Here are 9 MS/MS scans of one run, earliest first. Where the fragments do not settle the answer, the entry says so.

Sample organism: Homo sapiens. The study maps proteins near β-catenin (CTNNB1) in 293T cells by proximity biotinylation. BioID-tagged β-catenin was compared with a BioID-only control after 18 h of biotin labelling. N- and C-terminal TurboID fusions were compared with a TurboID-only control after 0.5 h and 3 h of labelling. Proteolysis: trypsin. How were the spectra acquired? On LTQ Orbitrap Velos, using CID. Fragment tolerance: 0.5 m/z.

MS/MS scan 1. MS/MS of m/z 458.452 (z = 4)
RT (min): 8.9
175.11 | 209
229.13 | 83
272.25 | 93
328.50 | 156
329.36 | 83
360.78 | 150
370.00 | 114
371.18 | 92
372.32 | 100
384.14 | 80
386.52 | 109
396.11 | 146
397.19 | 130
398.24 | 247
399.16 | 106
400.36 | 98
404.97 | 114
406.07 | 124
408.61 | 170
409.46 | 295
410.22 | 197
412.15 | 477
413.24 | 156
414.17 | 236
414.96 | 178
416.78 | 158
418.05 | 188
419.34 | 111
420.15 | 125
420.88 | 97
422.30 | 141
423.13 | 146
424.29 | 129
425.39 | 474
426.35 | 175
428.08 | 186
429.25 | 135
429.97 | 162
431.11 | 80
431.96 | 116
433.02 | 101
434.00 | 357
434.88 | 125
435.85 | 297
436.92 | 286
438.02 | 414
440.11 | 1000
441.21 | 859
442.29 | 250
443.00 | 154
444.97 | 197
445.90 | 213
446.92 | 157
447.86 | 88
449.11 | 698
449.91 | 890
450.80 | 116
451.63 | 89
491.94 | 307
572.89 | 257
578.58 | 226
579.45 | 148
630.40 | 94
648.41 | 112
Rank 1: PGGGHGSGGGQGPGDGHGSGGGK
Probability: 25%
Also possible: another sequence or form (75%)
Peak assignments:
175.11 | 209 <?>
229.13 | 83 <?>
272.25 | 93 <?>
328.50 | 156 <?>
329.36 | 83 <?>
360.78 | 150 <?>
370.00 | 114 <?>
371.18 | 92 <?>
372.32 | 100 <?>
384.14 | 80 <?>
386.52 | 109 <?>
396.11 | 146 <?>
397.19 | 130 <?>
398.24 | 247 <?>
399.16 | 106 <?>
400.36 | 98 <?>
404.97 | 114 <?>
406.07 | 124 <b5>
408.61 | 170 <?>
409.46 | 295 <?>
410.22 | 197 <?>
412.15 | 477 <?>
413.24 | 156 <?>
414.17 | 236 <?>
414.96 | 178 <?>
416.78 | 158 <?>
418.05 | 188 <?>
419.34 | 111 <?>
420.15 | 125 <?>
420.88 | 97 <?>
422.30 | 141 <?>
423.13 | 146 <?>
424.29 | 129 <?>
425.39 | 474 <b11 2+>
426.35 | 175 <?>
428.08 | 186 <?>
429.25 | 135 <?>
429.97 | 162 <?>
431.11 | 80 <?>
431.96 | 116 <?>
433.02 | 101 <?>
434.00 | 357 <?>
434.88 | 125 <?>
435.85 | 297 <?>
436.92 | 286 <?>
438.02 | 414 <?>
440.11 | 1000 <?>
441.21 | 859 <?>
442.29 | 250 <?>
443.00 | 154 <?>
444.97 | 197 <?>
445.90 | 213 <?>
446.92 | 157 <?>
447.86 | 88 <?>
449.11 | 698 <?>
449.91 | 890 <?>
450.80 | 116 <?>
451.63 | 89 <?>
491.94 | 307 <y12 2+>
572.89 | 257 <?>
578.58 | 226 <?>
579.45 | 148 <?>
630.40 | 94 <?>
648.41 | 112 <?>

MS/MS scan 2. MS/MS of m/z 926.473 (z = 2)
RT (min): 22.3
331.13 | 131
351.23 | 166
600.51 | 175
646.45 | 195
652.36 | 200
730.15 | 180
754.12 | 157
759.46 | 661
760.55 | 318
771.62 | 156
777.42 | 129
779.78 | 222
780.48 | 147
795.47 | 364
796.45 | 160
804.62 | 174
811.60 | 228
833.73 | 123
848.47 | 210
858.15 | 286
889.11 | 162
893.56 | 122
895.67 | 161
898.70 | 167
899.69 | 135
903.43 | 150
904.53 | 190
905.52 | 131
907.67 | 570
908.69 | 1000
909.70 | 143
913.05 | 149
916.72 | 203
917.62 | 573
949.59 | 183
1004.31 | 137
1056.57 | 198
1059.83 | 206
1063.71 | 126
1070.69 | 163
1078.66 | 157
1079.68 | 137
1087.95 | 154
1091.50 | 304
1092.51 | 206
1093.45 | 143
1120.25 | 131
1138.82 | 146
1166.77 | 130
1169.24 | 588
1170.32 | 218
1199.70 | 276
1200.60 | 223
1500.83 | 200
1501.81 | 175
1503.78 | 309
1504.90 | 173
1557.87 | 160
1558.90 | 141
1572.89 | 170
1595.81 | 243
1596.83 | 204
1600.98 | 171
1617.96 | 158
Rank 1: no peptide assigned

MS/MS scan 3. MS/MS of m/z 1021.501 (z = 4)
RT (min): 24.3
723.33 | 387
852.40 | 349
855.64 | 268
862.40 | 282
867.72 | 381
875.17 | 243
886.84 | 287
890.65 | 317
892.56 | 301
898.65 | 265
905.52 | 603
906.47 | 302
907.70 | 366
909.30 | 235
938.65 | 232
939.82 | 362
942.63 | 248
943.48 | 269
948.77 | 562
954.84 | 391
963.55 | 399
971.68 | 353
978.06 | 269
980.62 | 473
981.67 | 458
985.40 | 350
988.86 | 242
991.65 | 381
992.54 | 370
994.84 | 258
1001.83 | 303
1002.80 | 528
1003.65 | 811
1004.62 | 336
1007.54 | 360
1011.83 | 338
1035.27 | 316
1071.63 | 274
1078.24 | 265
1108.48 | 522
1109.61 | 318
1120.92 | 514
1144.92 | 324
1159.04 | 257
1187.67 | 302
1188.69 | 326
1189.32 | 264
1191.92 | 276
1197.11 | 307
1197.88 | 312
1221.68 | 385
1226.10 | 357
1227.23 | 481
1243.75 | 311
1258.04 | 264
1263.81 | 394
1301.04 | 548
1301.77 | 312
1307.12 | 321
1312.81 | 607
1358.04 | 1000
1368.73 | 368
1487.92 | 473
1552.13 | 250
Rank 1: VDTGKEPPVGTTTSTQNKPMTWEDIFIQQENDSIFK selected as M+1
Probability: 85%
Also possible: another sequence or form (15%)
Peak assignments:
723.33 | 387 <y6>
852.40 | 349 <y7>
855.64 | 268 <?>
862.40 | 282 <?>
867.72 | 381 <?>
875.17 | 243 <?>
886.84 | 287 <?>
890.65 | 317 <?>
892.56 | 301 <?>
898.65 | 265 <?>
905.52 | 603 <?>
906.47 | 302 <?>
907.70 | 366 <?>
909.30 | 235 <?>
938.65 | 232 <?>
939.82 | 362 <?>
942.63 | 248 <?>
943.48 | 269 <?>
948.77 | 562 <?>
954.84 | 391 <?>
963.55 | 399 <?>
971.68 | 353 <?>
978.06 | 269 <?>
980.62 | 473 <y8 or b10>
981.67 | 458 <?>
985.40 | 350 <?>
988.86 | 242 <?>
991.65 | 381 <?>
992.54 | 370 <?>
994.84 | 258 <?>
1001.83 | 303 <?>
1002.80 | 528 <?>
1003.65 | 811 <?>
1004.62 | 336 <?>
1007.54 | 360 <?>
1011.83 | 338 <?>
1035.27 | 316 <?>
1071.63 | 274 <?>
1078.24 | 265 <?>
1108.48 | 522 <y9>
1109.61 | 318 <y9 iso1>
1120.92 | 514 <y18 2+ or b30 3+>
1144.92 | 324 <?>
1159.04 | 257 <b31 3+>
1187.67 | 302 <?>
1188.69 | 326 <?>
1189.32 | 264 <?>
1191.92 | 276 <?>
1197.11 | 307 <?>
1197.88 | 312 <?>
1221.68 | 385 <y10>
1226.10 | 357 <?>
1227.23 | 481 <?>
1243.75 | 311 <b23 2+>
1258.04 | 264 <?>
1263.81 | 394 <?>
1301.04 | 548 <b24 2+>
1301.77 | 312 <?>
1307.12 | 321 <?>
1312.81 | 607 <?>
1358.04 | 1000 <b25 2+>
1368.73 | 368 <y11>
1487.92 | 473 <b27 2+>
1552.13 | 250 <y26 2+ or b28 2+>

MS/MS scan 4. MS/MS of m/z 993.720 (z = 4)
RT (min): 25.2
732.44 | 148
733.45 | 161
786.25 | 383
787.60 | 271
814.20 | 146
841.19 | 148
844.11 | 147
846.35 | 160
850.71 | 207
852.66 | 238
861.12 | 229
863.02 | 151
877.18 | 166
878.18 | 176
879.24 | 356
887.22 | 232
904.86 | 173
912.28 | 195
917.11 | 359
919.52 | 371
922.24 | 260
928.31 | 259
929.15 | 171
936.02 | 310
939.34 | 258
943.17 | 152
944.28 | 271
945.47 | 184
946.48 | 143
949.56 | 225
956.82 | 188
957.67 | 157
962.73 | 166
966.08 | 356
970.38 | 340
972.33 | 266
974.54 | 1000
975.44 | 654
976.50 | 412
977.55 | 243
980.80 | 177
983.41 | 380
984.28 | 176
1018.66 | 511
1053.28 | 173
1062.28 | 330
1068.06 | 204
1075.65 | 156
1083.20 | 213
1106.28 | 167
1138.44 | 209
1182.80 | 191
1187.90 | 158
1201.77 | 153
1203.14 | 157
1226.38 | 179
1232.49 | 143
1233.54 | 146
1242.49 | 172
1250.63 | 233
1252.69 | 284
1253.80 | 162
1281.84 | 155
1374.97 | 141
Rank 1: unknown

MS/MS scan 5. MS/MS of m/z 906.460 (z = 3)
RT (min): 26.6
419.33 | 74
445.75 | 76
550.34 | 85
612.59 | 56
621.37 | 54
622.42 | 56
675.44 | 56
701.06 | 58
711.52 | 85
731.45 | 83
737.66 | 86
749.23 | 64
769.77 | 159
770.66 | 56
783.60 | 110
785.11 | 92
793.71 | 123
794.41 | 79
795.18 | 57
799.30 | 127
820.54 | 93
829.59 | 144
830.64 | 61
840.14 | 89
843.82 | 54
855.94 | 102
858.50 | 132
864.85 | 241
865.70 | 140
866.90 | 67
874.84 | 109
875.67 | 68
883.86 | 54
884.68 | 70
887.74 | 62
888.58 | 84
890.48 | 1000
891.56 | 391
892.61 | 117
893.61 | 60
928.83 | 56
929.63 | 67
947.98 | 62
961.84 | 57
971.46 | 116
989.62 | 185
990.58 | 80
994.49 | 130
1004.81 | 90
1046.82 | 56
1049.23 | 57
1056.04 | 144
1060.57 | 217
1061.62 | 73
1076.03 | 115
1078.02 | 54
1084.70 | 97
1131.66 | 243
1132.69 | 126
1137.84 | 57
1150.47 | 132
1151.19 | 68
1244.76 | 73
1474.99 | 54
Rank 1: HSQDLAFLSMLN(deam)DIAAVPATAMPFR
Probability: 90%
Peak assignments:
419.33 | 74 <y3>
445.75 | 76 <y8 2+>
550.34 | 85 <y4>
612.59 | 56 <?>
621.37 | 54 <y5>
622.42 | 56 <b11 2+>
675.44 | 56 <?>
701.06 | 58 <?>
711.52 | 85 <?>
731.45 | 83 <?>
737.66 | 86 <b13 2+ or y14 2+>
749.23 | 64 <?>
769.77 | 159 <?>
770.66 | 56 <?>
783.60 | 110 <?>
785.11 | 92 <b14-H2O 2+>
793.71 | 123 <?>
794.41 | 79 <?>
795.18 | 57 <?>
799.30 | 127 <b7>
820.54 | 93 <b15-H2O 2+>
829.59 | 144 <b15 2+>
830.64 | 61 <?>
840.14 | 89 <?>
843.82 | 54 <?>
855.94 | 102 <b16-H2O 2+>
858.50 | 132 <?>
864.85 | 241 <b16 2+>
865.70 | 140 <?>
866.90 | 67 <?>
874.84 | 109 <?>
875.67 | 68 <?>
883.86 | 54 <?>
884.68 | 70 <?>
887.74 | 62 <?>
888.58 | 84 <?>
890.48 | 1000 <y8>
891.56 | 391 <y8 iso1>
892.61 | 117 <?>
893.61 | 60 <?>
928.83 | 56 <?>
929.63 | 67 <?>
947.98 | 62 <?>
961.84 | 57 <?>
971.46 | 116 <y9-H2O or a9>
989.62 | 185 <y9>
990.58 | 80 <y9 iso1>
994.49 | 130 <?>
1004.81 | 90 <?>
1046.82 | 56 <?>
1049.23 | 57 <b20 2+>
1056.04 | 144 <?>
1060.57 | 217 <y10>
1061.62 | 73 <y10 iso1>
1076.03 | 115 <b21-NH3 2+ or b21-H2O 2+>
1078.02 | 54 <?>
1084.70 | 97 <b21 2+>
1131.66 | 243 <y11>
1132.69 | 126 <y11 iso1>
1137.84 | 57 <?>
1150.47 | 132 <b22 2+>
1151.19 | 68 <?>
1244.76 | 73 <y12>
1474.99 | 54 <?>

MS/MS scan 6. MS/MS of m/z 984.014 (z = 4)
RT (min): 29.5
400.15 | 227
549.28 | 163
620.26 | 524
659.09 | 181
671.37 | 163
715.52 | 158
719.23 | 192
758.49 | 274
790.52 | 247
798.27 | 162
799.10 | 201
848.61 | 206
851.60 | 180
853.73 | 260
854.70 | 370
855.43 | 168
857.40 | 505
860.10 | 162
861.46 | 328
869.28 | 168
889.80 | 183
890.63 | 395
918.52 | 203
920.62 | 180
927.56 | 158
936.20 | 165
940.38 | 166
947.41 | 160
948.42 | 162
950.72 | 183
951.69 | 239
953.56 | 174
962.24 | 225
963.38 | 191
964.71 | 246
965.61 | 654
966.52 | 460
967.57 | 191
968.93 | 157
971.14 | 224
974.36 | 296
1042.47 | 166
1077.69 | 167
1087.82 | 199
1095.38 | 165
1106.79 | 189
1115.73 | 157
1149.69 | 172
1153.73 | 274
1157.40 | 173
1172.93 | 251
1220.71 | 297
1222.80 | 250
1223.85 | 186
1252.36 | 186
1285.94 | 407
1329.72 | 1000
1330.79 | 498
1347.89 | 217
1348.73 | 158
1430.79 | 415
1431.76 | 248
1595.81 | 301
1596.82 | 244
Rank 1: HEGLPGLAVQWGAIGDVGILVETMSTNDTIVSGTLPQR selected as M+1
Probability: 60%
Also possible: HEGLPGLAVQ(deam)WGAIGDVGILVETMSTNDTIVSGTLPQR (15%); HEGLPGLAVQWGAIGDVGILVETMSTN(deam)DTIVSGTLPQR (10%); another sequence or form (15%)
Peak assignments (best match):
400.15 | 227 <y3>
549.28 | 163 <?>
620.26 | 524 <?>
659.09 | 181 <b13 2+>
671.37 | 163 <y6>
715.52 | 158 <b14 2+>
719.23 | 192 <?>
758.49 | 274 <y7>
790.52 | 247 <?>
798.27 | 162 <?>
799.10 | 201 <?>
848.61 | 206 <?>
851.60 | 180 <?>
853.73 | 260 <?>
854.70 | 370 <?>
855.43 | 168 <?>
857.40 | 505 <y8>
860.10 | 162 <?>
861.46 | 328 <?>
869.28 | 168 <?>
889.80 | 183 <?>
890.63 | 395 <?>
918.52 | 203 <?>
920.62 | 180 <?>
927.56 | 158 <?>
936.20 | 165 <b19 2+>
940.38 | 166 <?>
947.41 | 160 <?>
948.42 | 162 <?>
950.72 | 183 <?>
951.69 | 239 <?>
953.56 | 174 <y9-NH3>
962.24 | 225 <?>
963.38 | 191 <?>
964.71 | 246 <?>
965.61 | 654 <?>
966.52 | 460 <?>
967.57 | 191 <?>
968.93 | 157 <?>
971.14 | 224 <?>
974.36 | 296 <?>
1042.47 | 166 <b21 2+>
1077.69 | 167 <?>
1087.82 | 199 <?>
1095.38 | 165 <?>
1106.79 | 189 <b22 2+>
1115.73 | 157 <?>
1149.69 | 172 <?>
1153.73 | 274 <?>
1157.40 | 173 <?>
1172.93 | 251 <?>
1220.71 | 297 <?>
1222.80 | 250 <b24 2+>
1223.85 | 186 <?>
1252.36 | 186 <y24 2+>
1285.94 | 407 <?>
1329.72 | 1000 <?>
1330.79 | 498 <?>
1347.89 | 217 <?>
1348.73 | 158 <?>
1430.79 | 415 <?>
1431.76 | 248 <?>
1595.81 | 301 <?>
1596.82 | 244 <?>

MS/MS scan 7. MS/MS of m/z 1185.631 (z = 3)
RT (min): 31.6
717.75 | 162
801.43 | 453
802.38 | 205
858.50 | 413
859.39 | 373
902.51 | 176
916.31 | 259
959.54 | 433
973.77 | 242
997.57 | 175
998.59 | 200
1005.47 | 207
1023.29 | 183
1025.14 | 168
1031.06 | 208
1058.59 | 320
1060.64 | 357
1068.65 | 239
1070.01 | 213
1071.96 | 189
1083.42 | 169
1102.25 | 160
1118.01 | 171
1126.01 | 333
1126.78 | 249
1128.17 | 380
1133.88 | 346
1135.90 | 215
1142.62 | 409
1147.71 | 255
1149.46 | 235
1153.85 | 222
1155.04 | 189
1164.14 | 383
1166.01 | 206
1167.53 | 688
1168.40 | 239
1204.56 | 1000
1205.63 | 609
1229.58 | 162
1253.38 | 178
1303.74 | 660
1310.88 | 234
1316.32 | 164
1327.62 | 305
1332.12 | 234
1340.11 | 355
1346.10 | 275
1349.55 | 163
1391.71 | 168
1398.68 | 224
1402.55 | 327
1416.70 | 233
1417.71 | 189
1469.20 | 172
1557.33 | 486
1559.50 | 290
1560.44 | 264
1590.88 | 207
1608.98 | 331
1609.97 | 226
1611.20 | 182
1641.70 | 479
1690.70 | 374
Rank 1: IQSIPLVIGQFLEAVDQN(deam)TAIVGSTTGSNYYVR
Probability: 40%
Also possible: IQSIPLVIGQ(deam)FLEAVDQNTAIVGSTTGSNYYVR (25%); IQSIPLVIGQFLEAVDQ(deam)NTAIVGSTTGSNYYVR (15%); IQSIPLVIGQFLEAVDQNTAIVGSTTGSNYYVR selected as M+1 (5%)
Peak assignments (best match):
717.75 | 162 <?>
801.43 | 453 <y6>
802.38 | 205 <y6 iso1>
858.50 | 413 <y7>
859.39 | 373 <?>
902.51 | 176 <?>
916.31 | 259 <?>
959.54 | 433 <y8>
973.77 | 242 <?>
997.57 | 175 <?>
998.59 | 200 <?>
1005.47 | 207 <?>
1023.29 | 183 <?>
1025.14 | 168 <?>
1031.06 | 208 <?>
1058.59 | 320 <?>
1060.64 | 357 <y9>
1068.65 | 239 <?>
1070.01 | 213 <b20 2+>
1071.96 | 189 <?>
1083.42 | 169 <?>
1102.25 | 160 <?>
1118.01 | 171 <?>
1126.01 | 333 <?>
1126.78 | 249 <?>
1128.17 | 380 <?>
1133.88 | 346 <?>
1135.90 | 215 <?>
1142.62 | 409 <?>
1147.71 | 255 <y10>
1149.46 | 235 <?>
1153.85 | 222 <?>
1155.04 | 189 <?>
1164.14 | 383 <?>
1166.01 | 206 <?>
1167.53 | 688 <?>
1168.40 | 239 <?>
1204.56 | 1000 <y11>
1205.63 | 609 <y11 iso1>
1229.58 | 162 <?>
1253.38 | 178 <?>
1303.74 | 660 <y12>
1310.88 | 234 <?>
1316.32 | 164 <?>
1327.62 | 305 <?>
1332.12 | 234 <?>
1340.11 | 355 <?>
1346.10 | 275 <y25 2+>
1349.55 | 163 <b26 2+>
1391.71 | 168 <?>
1398.68 | 224 <?>
1402.55 | 327 <y26 2+>
1416.70 | 233 <y13>
1417.71 | 189 <y13 iso1>
1469.20 | 172 <?>
1557.33 | 486 <y29 2+>
1559.50 | 290 <?>
1560.44 | 264 <?>
1590.88 | 207 <?>
1608.98 | 331 <b15>
1609.97 | 226 <b15 iso1>
1611.20 | 182 <?>
1641.70 | 479 <b31 2+>
1690.70 | 374 <b32 2+>

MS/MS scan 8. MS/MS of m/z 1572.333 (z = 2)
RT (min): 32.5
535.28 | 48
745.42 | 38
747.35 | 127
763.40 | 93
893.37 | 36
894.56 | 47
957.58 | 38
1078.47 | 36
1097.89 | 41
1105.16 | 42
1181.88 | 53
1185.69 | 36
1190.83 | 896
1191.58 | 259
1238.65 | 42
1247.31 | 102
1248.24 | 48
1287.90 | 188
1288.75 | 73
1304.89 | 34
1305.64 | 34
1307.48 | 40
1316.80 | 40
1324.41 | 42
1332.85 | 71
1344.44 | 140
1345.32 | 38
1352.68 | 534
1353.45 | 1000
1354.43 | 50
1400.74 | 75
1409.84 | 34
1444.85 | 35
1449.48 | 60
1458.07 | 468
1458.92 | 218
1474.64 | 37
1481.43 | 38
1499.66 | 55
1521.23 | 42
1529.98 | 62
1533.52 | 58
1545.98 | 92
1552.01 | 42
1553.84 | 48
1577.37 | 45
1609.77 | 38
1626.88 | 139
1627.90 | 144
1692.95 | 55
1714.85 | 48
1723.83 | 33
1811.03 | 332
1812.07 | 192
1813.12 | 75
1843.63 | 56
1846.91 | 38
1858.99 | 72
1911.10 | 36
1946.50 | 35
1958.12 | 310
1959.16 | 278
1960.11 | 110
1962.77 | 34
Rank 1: DIPIPNLPPLDFPSPELPLMELSEDILK selected as M+1
Probability: 90%
Peak assignments:
535.28 | 48 <?>
745.42 | 38 <b7-H2O>
747.35 | 127 <?>
763.40 | 93 <b7>
893.37 | 36 <?>
894.56 | 47 <?>
957.58 | 38 <b9>
1078.47 | 36 <?>
1097.89 | 41 <?>
1105.16 | 42 <?>
1181.88 | 53 <?>
1185.69 | 36 <b11>
1190.83 | 896 <y10 or y21 2+>
1191.58 | 259 <?>
1238.65 | 42 <?>
1247.31 | 102 <y22 2+>
1248.24 | 48 <?>
1287.90 | 188 <y11>
1288.75 | 73 <y11 iso1>
1304.89 | 34 <a12>
1305.64 | 34 <?>
1307.48 | 40 <?>
1316.80 | 40 <?>
1324.41 | 42 <?>
1332.85 | 71 <b12>
1344.44 | 140 <?>
1345.32 | 38 <?>
1352.68 | 534 <y24 2+>
1353.45 | 1000 <?>
1354.43 | 50 <?>
1400.74 | 75 <y12>
1409.84 | 34 <?>
1444.85 | 35 <?>
1449.48 | 60 <?>
1458.07 | 468 <y26 2+>
1458.92 | 218 <?>
1474.64 | 37 <?>
1481.43 | 38 <?>
1499.66 | 55 <?>
1521.23 | 42 <?>
1529.98 | 62 <y13>
1533.52 | 58 <?>
1545.98 | 92 <?>
1552.01 | 42 <?>
1553.84 | 48 <?>
1577.37 | 45 <?>
1609.77 | 38 <?>
1626.88 | 139 <y14>
1627.90 | 144 <y14 iso1>
1692.95 | 55 <?>
1714.85 | 48 <?>
1723.83 | 33 <?>
1811.03 | 332 <y16>
1812.07 | 192 <y16 iso1>
1813.12 | 75 <?>
1843.63 | 56 <?>
1846.91 | 38 <?>
1858.99 | 72 <?>
1911.10 | 36 <?>
1946.50 | 35 <?>
1958.12 | 310 <y17>
1959.16 | 278 <y17 iso1>
1960.11 | 110 <?>
1962.77 | 34 <?>

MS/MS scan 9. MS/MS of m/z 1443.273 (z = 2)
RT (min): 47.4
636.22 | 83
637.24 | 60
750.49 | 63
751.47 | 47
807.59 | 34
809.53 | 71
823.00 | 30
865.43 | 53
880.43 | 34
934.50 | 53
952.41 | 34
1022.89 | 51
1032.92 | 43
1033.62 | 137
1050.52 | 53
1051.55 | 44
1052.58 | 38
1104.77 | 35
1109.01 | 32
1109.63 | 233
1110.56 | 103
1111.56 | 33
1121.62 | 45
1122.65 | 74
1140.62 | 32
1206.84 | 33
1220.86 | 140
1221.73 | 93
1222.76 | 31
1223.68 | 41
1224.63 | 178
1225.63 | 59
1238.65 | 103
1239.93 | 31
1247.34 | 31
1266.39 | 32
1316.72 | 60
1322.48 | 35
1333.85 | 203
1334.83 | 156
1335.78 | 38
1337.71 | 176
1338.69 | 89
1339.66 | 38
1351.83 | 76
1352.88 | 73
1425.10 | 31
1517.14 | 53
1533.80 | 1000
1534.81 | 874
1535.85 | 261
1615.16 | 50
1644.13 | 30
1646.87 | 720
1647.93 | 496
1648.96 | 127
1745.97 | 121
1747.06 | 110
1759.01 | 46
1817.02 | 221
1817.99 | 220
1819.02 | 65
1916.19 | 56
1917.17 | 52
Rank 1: QILGQLDGGSVAVLPVIDSTNQYLLDR selected as M+1
Probability: 85%
Also possible: another sequence or form (15%)
Peak assignments:
636.22 | 83 <?>
637.24 | 60 <?>
750.49 | 63 <b7-H2O>
751.47 | 47 <?>
807.59 | 34 <?>
809.53 | 71 <?>
823.00 | 30 <?>
865.43 | 53 <b9-NH3>
880.43 | 34 <?>
934.50 | 53 <?>
952.41 | 34 <b10-NH3>
1022.89 | 51 <?>
1032.92 | 43 <?>
1033.62 | 137 <?>
1050.52 | 53 <b11-H2O>
1051.55 | 44 <?>
1052.58 | 38 <?>
1104.77 | 35 <?>
1109.01 | 32 <?>
1109.63 | 233 <y9>
1110.56 | 103 <y9 iso1>
1111.56 | 33 <?>
1121.62 | 45 <b12-H2O>
1122.65 | 74 <b12-NH3>
1140.62 | 32 <?>
1206.84 | 33 <?>
1220.86 | 140 <?>
1221.73 | 93 <?>
1222.76 | 31 <?>
1223.68 | 41 <?>
1224.63 | 178 <y10>
1225.63 | 59 <y10 iso1>
1238.65 | 103 <b13>
1239.93 | 31 <?>
1247.34 | 31 <?>
1266.39 | 32 <?>
1316.72 | 60 <?>
1322.48 | 35 <y25 2+>
1333.85 | 203 <b14-H2O>
1334.83 | 156 <b14-H2O iso1>
1335.78 | 38 <?>
1337.71 | 176 <y11>
1338.69 | 89 <y11 iso1>
1339.66 | 38 <?>
1351.83 | 76 <b14>
1352.88 | 73 <b14 iso1>
1425.10 | 31 <?>
1517.14 | 53 <?>
1533.80 | 1000 <y13>
1534.81 | 874 <y13 iso1>
1535.85 | 261 <?>
1615.16 | 50 <?>
1644.13 | 30 <?>
1646.87 | 720 <y14>
1647.93 | 496 <y14 iso1>
1648.96 | 127 <?>
1745.97 | 121 <y15>
1747.06 | 110 <y15 iso1>
1759.01 | 46 <b18-NH3>
1817.02 | 221 <y16>
1817.99 | 220 <y16 iso1>
1819.02 | 65 <?>
1916.19 | 56 <y17>
1917.17 | 52 <y17 iso1>